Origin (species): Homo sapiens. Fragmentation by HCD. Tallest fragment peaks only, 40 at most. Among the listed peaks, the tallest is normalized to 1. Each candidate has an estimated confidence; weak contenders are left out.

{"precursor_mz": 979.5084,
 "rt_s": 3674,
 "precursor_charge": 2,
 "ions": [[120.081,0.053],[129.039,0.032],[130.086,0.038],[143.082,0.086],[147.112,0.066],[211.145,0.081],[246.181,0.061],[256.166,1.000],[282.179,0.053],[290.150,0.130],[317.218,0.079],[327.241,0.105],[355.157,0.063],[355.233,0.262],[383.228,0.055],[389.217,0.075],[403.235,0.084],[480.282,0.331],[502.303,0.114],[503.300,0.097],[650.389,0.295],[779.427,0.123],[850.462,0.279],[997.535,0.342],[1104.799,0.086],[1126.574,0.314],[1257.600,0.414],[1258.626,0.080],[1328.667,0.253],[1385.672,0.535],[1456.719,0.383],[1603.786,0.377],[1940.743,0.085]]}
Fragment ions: 120.081 (imm(F)), 130.086 (y1-NH3), 143.082 (b2), 147.112 (y1), 246.181 (y2), 256.166 (b3), 317.218 (y3), 327.241 (a4), 355.233 (b4), 480.282 (y4), 502.303 (b5), 650.389 (y6), 779.427 (y7), 850.462 (y8), 997.535 (y9), 1126.574 (y10), 1257.600 (y11), 1328.667 (y12), 1385.672 (y13), 1456.719 (y14), 1603.786 (y15)
Sequence: AALVFAGAMEFAEGLYAVK (99%)
PTMs: none; Molecular formula: C92H140N20O25S; Bonds covered: 16 of 18; From protein: Malonyl-CoA-acyl carrier protein transacylase, mitochondrial (MCAT, Q8IVS2); Location: 158-176; Observed mass: 1957.002 Da